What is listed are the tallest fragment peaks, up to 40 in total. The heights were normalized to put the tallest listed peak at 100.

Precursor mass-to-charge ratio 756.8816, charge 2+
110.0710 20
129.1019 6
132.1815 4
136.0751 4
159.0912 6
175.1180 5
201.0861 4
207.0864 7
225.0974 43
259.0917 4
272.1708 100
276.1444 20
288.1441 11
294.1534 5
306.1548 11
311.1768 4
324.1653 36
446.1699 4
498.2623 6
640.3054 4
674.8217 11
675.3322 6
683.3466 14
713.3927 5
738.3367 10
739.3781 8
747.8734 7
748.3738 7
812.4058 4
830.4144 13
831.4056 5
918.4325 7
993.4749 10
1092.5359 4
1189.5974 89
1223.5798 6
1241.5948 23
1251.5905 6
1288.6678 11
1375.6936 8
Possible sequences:
#1 HSVPVYFPAQDPR, confident, 99%
Calculated monoisotopic mass: 1511.7521 Da
Precursor error: -2.3 ppm
Explained intensity: 76%
Cleavages seen: 9 of 12
Protein's organism: Homo sapiens
Neutral mass: 1511.749 Da
Residues the ladder does not order: P8-D11
Interpreted peaks: 272.1708 [y2]; 1189.5974 [y10]; 225.0974 [b2]; 324.1653 [b3]; 1241.5948 [b11]; 110.0710 [Imm-H]; 683.3466 [b6]; 830.4144 [b7]; 306.1548 [b3-H2O]; 1288.6678 [y11]; 993.4749 [y8]; 1375.6936 [y12]; 748.3738 [prec-NH3^2]; 747.8734 [prec-H2O^2]; 207.0864 [b2-H2O]; 1223.5798 [b11-H2O]; 175.1180 [y1]; 136.0751 [Imm-Y]; 1092.5359 [y9]; 812.4058 [b7-H2O]

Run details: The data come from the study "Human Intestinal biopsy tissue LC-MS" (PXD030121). This sample is of Homo sapiens origin. For digestion, trypsin was used. Setup: Orbitrap Exploris 480, HCD.